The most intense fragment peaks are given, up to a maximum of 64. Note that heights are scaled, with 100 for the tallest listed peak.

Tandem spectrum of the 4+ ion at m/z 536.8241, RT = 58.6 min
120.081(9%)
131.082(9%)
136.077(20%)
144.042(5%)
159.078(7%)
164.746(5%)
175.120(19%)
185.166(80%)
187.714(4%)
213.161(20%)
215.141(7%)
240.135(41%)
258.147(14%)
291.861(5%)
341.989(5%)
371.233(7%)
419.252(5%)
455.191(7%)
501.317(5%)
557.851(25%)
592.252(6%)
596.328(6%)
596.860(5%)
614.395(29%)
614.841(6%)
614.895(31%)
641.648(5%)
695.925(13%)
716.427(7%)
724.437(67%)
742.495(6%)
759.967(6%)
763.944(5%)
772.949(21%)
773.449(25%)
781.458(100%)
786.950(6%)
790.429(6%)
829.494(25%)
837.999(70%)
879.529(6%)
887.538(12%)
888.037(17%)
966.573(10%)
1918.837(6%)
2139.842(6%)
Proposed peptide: LVGTVLNGYLCLRKLVVQR, 99%
Monoisotopic mass: 2143.2663 Da; Intensity explained: 80%; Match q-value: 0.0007; Residues the ladder does not order: L1-V2, G3-T4, Y9-L10, C11-R13, V16-Q18
Peak assignments:
- 175.120: y1
- 501.317: y4
- 614.395: y5
- 742.495: y6
- 557.851: y9^2+
- 695.925: y11^2+
- 724.437: y12^2+
- 781.458: y13^2+
- 837.999: y14^2+
- 887.538: y15^2+
- 966.573: y17^2+
- 213.161: b2
- 371.233: b4
- 772.949: y13-NH3^2+
- 829.494: y14-NH3^2+
- 185.166: a2
- 131.082: int. GT-CO
- 159.078: int. GT
- 240.135: int. VGT-H2O
- 258.147: int. VGT
- 136.077: imm. Y
- 773.449: y13-NH3^2+ isotope
- 888.037: y15^2+ isotope

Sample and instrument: The digest was prepared with trypsin. Spectra were recorded on Orbitrap Exploris 480 using HCD fragmentation.